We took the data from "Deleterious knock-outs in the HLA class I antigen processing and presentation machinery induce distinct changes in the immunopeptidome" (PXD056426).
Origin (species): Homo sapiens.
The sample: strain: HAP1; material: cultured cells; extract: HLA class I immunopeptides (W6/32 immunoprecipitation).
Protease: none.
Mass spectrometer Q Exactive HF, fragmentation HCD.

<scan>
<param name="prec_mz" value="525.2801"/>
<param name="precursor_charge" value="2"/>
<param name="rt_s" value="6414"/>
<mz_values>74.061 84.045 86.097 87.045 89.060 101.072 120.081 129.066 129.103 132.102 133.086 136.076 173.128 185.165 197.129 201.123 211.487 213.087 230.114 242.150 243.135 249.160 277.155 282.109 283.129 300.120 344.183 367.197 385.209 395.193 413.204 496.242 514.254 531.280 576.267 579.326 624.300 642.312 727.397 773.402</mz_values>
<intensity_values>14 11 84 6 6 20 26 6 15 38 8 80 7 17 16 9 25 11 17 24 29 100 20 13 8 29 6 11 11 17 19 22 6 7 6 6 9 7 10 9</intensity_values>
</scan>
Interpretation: YLPDSLTQL
Certainty: 90%
Alternative assignments: none
Modifications: none
Elemental formula: C48H76N10O16
Mass error: +1.5 ppm
Backbone bonds with an ion: 3 of 8
Species: Homo sapiens
Identified fragments:
74.061	T immonium
84.045	Q-NH3 immonium
86.097	L/I immonium
101.072	Q immonium
132.102	y1
136.076	Y immonium
173.128	SL-CO internal
201.123	SL internal
213.087	PD internal
230.114	TQ internal
242.150	y2-H2O
243.135	y2-NH3
249.160	a2
277.155	b2
282.109	PDS-H2O internal
300.120	PDS internal
344.183	y3-NH3
413.204	LPDS internal
514.254	PDSLT internal
576.267	b5
642.312	PDSLTQ internal
773.402	y7